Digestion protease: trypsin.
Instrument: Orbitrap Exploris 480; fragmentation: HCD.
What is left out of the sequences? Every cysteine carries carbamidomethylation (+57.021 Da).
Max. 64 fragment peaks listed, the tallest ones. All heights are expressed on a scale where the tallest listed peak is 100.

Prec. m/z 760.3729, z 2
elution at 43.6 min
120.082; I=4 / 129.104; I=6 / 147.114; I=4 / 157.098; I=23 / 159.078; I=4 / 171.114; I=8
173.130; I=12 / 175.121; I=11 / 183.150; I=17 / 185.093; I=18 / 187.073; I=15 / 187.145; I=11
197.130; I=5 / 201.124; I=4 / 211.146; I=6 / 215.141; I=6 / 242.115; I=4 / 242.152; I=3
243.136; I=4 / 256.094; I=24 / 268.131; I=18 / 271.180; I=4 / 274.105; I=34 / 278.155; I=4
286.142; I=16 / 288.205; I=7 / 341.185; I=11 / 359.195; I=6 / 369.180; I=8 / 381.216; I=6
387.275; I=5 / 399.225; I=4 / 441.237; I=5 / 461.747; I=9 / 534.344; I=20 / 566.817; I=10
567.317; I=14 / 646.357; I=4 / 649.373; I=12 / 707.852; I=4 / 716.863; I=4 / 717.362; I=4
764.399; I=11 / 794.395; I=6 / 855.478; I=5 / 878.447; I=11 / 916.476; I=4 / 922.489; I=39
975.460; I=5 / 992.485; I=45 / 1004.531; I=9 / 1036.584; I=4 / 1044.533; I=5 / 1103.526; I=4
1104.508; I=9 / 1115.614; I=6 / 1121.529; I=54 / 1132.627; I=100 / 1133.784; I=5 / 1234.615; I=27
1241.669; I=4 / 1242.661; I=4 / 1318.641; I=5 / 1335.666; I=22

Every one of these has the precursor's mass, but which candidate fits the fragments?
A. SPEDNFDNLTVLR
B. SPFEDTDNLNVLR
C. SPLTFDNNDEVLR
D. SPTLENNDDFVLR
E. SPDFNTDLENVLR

Option D. The b and y ions that match come to 6 for A, 6 for B, 8 for C, 15 for D and 6 for E.

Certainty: secure, 99%
Ions assigned:
175.121 → y(1)
288.205 → y(2)
387.275 → y(3)
534.344 → y(4)
649.373 → y(5)
764.399 → y(6)
878.447 → y(7)
992.485 → y(8)
1121.529 → y(9)
1234.615 → y(10)
1335.666 → y(11)
716.863 → y(12)^2+
185.093 → b(2)
286.142 → b(3)
399.225 → b(4)
271.180 → y(2)-NH3
975.460 → y(8)-NH3
1103.526 → y(9)-H2O
1104.508 → y(9)-NH3
1318.641 → y(11)-NH3
707.852 → y(12)-H2O^2+
268.131 → b(3)-H2O
381.216 → b(4)-H2O
157.098 → a(2)
187.145 → internal-TL-CO
197.130 → internal-TL-H2O
215.141 → internal-TL
243.136 → internal-LE
441.237 → internal-PTLE
120.082 → immonium F
717.362 → y(12)^2+ isotope